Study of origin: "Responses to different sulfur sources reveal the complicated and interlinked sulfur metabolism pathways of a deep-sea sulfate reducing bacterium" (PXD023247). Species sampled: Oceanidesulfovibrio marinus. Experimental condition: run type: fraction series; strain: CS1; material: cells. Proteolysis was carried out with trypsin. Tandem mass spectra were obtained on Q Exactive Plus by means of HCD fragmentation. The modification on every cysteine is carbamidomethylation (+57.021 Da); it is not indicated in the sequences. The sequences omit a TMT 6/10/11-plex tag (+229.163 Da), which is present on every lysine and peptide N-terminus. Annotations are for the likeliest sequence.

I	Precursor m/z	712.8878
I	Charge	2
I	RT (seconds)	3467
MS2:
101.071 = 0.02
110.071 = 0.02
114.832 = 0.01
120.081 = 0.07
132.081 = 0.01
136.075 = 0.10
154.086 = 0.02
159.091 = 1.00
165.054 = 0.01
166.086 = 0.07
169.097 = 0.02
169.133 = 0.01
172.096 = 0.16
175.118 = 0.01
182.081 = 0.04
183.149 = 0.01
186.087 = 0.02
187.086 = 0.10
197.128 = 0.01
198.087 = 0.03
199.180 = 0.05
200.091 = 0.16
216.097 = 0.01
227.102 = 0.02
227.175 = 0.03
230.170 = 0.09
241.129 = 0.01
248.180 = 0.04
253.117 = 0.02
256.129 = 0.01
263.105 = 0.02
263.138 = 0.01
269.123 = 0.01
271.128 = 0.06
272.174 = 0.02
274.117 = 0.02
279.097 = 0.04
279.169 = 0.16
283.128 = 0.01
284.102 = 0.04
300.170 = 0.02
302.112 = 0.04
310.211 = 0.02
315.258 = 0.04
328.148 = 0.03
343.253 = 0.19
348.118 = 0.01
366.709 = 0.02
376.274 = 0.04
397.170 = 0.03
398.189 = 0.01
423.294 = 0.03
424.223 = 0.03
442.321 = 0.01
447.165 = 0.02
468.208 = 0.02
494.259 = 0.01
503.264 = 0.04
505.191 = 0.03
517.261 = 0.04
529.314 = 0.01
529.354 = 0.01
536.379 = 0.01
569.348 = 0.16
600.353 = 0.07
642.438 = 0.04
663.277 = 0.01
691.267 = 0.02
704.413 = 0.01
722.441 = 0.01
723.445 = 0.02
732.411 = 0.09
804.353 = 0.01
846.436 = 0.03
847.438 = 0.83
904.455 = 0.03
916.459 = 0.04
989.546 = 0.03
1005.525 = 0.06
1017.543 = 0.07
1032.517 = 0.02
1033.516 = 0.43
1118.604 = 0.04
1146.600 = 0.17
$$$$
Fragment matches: 166.09 [y1 +F]; 279.17 [y2 +I]; 343.25 [b1 +L]; 569.35 [b3 +PE]; 732.41 [b4 +Y]; 847.44 [b5 +D]; 1033.52 [b6 +W]; 1146.60 [b7 +L]; 315.26 [a1]; 704.41 [a4]; 1005.53 [a6]; 1118.60 [a7]; 199.18 [internal-LI-CO]; 227.10 [internal-PE]; 227.18 [internal-LI]; 272.17 [internal-WL-CO]; 274.12 [internal-DW-CO]; 279.10 [internal-YD]; 300.17 [internal-WL]; 302.11 [internal-DW]; 505.19 [internal-PEYD]; 691.27 [internal-PEYDW]; 804.35 [internal-PEYDWL]; 120.08 [imm F]; 136.08 [imm Y]; 159.09 [imm W]; 230.17 [intact tag]
Match: LPEYDWLIF, probability 99%
Modified residues: only the fixed ones; Molecular formula: C69[13C]4H102N11[15N]O17; Explained intensity: 69%; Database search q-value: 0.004; Protein: uroporphyrinogen-III C-methyltransferase (cobA, A0ABX6NLR4); Precursor neutral mass: 1423.761 Da